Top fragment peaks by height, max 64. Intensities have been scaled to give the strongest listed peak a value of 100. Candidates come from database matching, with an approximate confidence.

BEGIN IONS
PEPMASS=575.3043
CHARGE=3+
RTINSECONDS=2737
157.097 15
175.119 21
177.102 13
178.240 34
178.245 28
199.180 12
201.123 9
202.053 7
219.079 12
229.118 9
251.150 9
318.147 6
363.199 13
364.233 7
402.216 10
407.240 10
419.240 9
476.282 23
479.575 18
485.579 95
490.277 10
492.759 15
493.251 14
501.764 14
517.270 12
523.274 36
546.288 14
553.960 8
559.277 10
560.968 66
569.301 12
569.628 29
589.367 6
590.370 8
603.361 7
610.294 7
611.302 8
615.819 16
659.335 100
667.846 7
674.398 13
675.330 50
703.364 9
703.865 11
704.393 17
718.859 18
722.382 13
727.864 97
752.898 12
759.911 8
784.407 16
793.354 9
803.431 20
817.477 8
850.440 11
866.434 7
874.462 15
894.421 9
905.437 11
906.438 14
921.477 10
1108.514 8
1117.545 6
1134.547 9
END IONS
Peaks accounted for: {"175.12": "y1", "546.29": "y4", "675.33": "y5", "803.43": "y6", "402.22": "y6^2", "874.46": "y7", "501.76": "y8^2", "1117.55": "y9", "559.28": "y9^2", "615.82": "y10^2", "659.34": "y11^2", "727.86": "y12^2", "485.58": "y12^3", "784.41": "y13^2", "523.27": "y13^3", "157.10": "b1", "407.24": "b3", "722.38": "b6", "850.44": "b7", "921.48": "b8", "492.76": "y8-H2O^2", "493.25": "y8-NH3^2", "718.86": "y12-H2O^2", "569.30": "precursor-H2O^3", "569.63": "precursor-NH3^3", "201.12": "internal-SL", "229.12": "internal-LD", "251.15": "internal-LH"}
Match: (+43.01)-LLHSLDQAKEELER - 85%
Modifications: carbamylation on the N-terminus
Theoretical neutral mass: 1722.8901 Da
Mass error: +0.6 ppm
Bonds covered: 11 of 13
Protein's organism: Homo sapiens
Neutral mass: 1722.891 Da

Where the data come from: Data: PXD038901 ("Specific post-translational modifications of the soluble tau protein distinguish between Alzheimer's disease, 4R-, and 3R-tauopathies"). The sample material stems from Homo sapiens. Experimental condition: material: post mortem brain cortex. The digest was prepared with trypsin. Instrument: Orbitrap Fusion Lumos, HCD.